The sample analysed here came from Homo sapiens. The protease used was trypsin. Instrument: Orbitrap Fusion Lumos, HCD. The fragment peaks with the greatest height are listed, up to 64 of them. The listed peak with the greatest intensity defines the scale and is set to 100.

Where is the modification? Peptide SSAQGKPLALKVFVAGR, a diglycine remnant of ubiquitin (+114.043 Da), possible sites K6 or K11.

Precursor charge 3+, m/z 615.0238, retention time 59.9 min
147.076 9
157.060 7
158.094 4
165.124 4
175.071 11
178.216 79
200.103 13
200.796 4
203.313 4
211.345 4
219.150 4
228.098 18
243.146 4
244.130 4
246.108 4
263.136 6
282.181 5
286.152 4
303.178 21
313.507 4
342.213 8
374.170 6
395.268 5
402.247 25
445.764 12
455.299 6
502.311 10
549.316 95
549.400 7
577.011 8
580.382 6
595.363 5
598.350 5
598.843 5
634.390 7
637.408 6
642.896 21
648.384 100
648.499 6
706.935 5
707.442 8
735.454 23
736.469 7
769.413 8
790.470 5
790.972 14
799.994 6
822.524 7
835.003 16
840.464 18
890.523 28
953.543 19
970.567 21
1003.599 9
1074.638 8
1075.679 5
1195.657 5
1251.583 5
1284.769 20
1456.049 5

The peptide is SSAQGKPLALK[+114.0429]VFVAGR; the site is K11. Ion evidence (y11++ at 642.896, y7+ at 890.523 and y11+ at 1284.769) fits K11, not K6.

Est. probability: 0.99
Assigned peaks: 303.178 y3+; 402.247 y4+; 549.316 y5+; 648.384 y6+; 890.523 y7+; 445.764 y7++; 1003.599 y8+; 502.311 y8++; 1074.638 y9+; 1284.769 y11+; 642.896 y11++; 706.935 y12++; 735.454 y13++; 835.003 y15++; 175.071 b2+; 246.108 b3+; 374.170 b4+; 769.413 b8+; 840.464 b9+; 953.543 b10+; 1195.657 b11+; 598.350 b11++; 158.094 y1-NH3+; 286.152 y3-NH3+; 634.390 y11-NH3++; 790.972 y14-NH3++; 157.060 b2-H2O+; 228.098 b3-H2O+; 147.076 a2+; 200.103 AQ internal; 282.181 PLA internal; 342.213 K[+114.0429]V internal; 395.268 PLAL internal; 455.299 LK[+114.0429]V internal; 637.408 PLALK[+114.0429] internal; 736.469 PLALK[+114.0429]V internal